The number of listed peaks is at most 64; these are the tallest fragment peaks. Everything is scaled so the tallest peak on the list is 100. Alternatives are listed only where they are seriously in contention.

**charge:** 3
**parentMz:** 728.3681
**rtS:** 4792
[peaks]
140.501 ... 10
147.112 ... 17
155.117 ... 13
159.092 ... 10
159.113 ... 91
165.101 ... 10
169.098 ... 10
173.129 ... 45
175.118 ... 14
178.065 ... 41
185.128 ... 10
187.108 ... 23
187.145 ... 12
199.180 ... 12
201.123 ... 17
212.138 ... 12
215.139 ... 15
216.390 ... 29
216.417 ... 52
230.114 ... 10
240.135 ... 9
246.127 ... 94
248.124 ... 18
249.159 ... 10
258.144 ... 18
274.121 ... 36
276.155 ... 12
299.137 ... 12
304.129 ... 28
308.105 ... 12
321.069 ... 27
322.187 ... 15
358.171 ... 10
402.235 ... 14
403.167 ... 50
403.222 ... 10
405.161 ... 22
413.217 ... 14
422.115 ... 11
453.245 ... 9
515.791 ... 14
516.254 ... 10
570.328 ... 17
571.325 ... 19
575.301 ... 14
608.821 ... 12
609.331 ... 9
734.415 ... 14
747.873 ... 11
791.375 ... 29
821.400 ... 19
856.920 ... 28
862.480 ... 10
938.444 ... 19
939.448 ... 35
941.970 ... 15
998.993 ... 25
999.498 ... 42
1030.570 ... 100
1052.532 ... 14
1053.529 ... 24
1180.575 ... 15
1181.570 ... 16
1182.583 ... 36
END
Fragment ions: y1 +R 175.12; y8 1030.57; y9^2 +W 608.82; y11^2 +YD 747.87; y12^2 +F 821.40; y13^2 +A 856.92; y15^2 +GL 941.97; y16^2 +N 998.99; b2 +SV 187.11; b4 +NG 358.17; b2-H2O 169.10; b5-H2O 453.25; a2 159.11; imm. W 159.09; y16^2 isotope 999.50
First choice: SVNGLAFYDWENTELIRR [confident, 99%]
Mods: none | Calculated mass: 2182.0807 Da | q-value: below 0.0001 | Source protein: Coatomer subunit beta' (COPB2, P35605) | Position in protein: 443-460 | Neutral mass: 2182.082 Da | Residues the ladder does not order: S1-V2, Y8-D9, E11-R17
Probably co-isolated: C[+57.0215]LELFSELAEDK (2+, m/z 727.35): y1 147.11; b2 274.12; y5 575.30; y7 791.38; y8 938.44; y10 1180.58

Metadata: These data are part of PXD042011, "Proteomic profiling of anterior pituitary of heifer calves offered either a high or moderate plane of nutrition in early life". Origin (species): Bos taurus. Digested with trypsin. The instrument in this experiment was Q Exactive HF; ions were fragmented by HCD.